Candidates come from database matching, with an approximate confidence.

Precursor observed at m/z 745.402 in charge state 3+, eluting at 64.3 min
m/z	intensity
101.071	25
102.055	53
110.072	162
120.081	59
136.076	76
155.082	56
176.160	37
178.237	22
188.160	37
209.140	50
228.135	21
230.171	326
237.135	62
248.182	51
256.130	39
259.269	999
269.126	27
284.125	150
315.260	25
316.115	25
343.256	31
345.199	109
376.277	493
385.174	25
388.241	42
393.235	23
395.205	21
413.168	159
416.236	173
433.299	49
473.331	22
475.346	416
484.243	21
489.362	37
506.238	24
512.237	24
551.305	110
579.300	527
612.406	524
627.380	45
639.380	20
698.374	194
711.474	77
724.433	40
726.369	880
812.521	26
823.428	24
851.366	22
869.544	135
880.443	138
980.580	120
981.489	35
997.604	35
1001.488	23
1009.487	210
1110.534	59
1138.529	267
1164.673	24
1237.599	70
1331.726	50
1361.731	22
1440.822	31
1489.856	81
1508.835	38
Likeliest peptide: (tmt)-DAYFPGEEVQGTVHVK(tmt)
Confidence in the match: confident, 99%
Molecular formula: C96[13C]8H158N22[15N]2O30
Calculated mass: 2233.1785 Da
Explained intensity: 77%
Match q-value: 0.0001
Protein match: Sporulation-control protein spo0M (spo0M, P71088)
Residues whose order the peaks leave open: none
Fragment ions:
mz,ion
101.071,immonium Q
102.055,immonium E
110.072,immonium H
120.081,immonium F
136.076,immonium Y
155.082,internal-PG
209.140,internal-VH-CO
228.135,internal-VQ
230.171,tag ion
237.135,internal-VH
284.125,internal-PGE
316.115,internal-GEE
345.199,b1
376.277,y1
388.241,a2
395.205,internal-GTVH
413.168,internal-PGEE
416.236,b2
475.346,y2
512.237,internal-PGEEV
551.305,a3
579.300,b3
612.406,y3
698.374,a4
711.474,y4
726.369,b4
812.521,y5
823.428,b5
869.544,y6
880.443,b6
980.580,y7-NH3
981.489,a7
997.604,y7
1009.487,b7
1110.534,a8
1138.529,b8
1237.599,b9
1508.835,y12

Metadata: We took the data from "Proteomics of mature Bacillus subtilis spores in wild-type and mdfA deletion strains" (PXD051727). Sample species: Bacillus subtilis PY79. Experimental condition: strain: PY79; material: mature spores; extract: high pH reversed-phase peptide fraction; fraction: 3. Proteins were subjected to digestion with trypsin. MS instrument: Orbitrap Fusion.